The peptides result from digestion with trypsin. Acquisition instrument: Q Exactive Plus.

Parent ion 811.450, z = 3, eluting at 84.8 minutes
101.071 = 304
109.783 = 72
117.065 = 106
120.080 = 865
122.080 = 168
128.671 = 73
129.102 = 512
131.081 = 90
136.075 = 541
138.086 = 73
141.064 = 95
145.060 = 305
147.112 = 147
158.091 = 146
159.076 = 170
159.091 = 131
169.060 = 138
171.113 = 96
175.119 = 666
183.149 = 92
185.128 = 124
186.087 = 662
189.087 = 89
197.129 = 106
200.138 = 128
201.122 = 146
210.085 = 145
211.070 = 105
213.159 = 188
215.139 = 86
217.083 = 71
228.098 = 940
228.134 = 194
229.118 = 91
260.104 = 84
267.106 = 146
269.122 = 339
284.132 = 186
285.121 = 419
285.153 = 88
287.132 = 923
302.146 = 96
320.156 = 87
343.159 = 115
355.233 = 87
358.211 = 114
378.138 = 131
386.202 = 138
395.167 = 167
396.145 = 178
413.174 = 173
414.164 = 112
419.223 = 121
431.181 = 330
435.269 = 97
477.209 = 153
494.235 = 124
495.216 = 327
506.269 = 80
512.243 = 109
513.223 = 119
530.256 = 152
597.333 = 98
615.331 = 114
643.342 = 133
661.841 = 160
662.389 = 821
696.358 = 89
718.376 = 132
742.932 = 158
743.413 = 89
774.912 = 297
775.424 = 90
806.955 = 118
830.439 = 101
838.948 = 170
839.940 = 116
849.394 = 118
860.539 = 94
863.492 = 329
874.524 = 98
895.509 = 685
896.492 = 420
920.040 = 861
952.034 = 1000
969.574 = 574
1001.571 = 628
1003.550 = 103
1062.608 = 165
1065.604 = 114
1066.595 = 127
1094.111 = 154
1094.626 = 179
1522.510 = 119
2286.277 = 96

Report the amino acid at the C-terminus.
Arginine, written R.

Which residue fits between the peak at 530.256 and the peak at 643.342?
A residue mass of 113.084, that of leucine or isoleucine (L/I), matches the observed gap of 113.086.

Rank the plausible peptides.
1) GSTGQVLLQLLEM(+15.99)RLDNILFR	0.99

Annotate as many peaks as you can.
y15++ = 952.034 | b3-H2O = 228.098 | internal-TGQ = 287.132 | imm. F = 120.080 | y15-CH4SO++ = 920.040 | y5 = 662.389 | y14++ = 895.509 | y1 = 175.119 | internal-GQ = 186.087 | y16++ = 1001.571 | y16-CH4SO++ = 969.574 | b4-H2O = 285.121 | internal-TGQ-H2O = 269.122 | b5 = 431.181 | b2 = 145.060 | imm. Q = 101.071 | y12++ = 774.912 | internal-QV = 228.134 | internal-VL = 213.159 | b5-H2O = 413.174 | y13++ = 838.948 | internal-TG = 159.076 | y10++ = 661.841 | y12-CH4SO++ = 742.932 | y18++ = 1094.111 | b6 = 530.256 | y1-NH3 = 158.091 | internal-LD-CO = 201.122 | internal-TGQV = 386.202 | b7 = 643.342 | y11++ = 718.376 | internal-QV-CO = 200.138 | b6-NH3 = 513.223 | y13-CH4SO++ = 806.955 | internal-LDN = 343.159 | y17++ = 1065.604 | b5-NH3 = 414.164 | b6-H2O = 512.243 | a2 = 117.065 | y13-NH3++ = 830.439 | y9++ = 597.333 | y3 = 435.269 | internal-TG-H2O = 141.064 | internal-LD = 229.118 | internal-TG-CO = 131.081 | internal-ST = 189.087 | internal-GQV = 285.153 | internal-LLQ = 355.233

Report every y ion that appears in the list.
y1, y3, y5, y9, y10, y11, y12, y13, y14, y15, y16, y17 and y18.

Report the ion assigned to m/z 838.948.
m/z 838.948 is assigned as y13++, that is, the last 13 residues (QLLEMRLDNILFR), charge 2+.

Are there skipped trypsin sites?
1, on the C-terminal side of R14.

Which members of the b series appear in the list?
b2, b5, b6 and b7.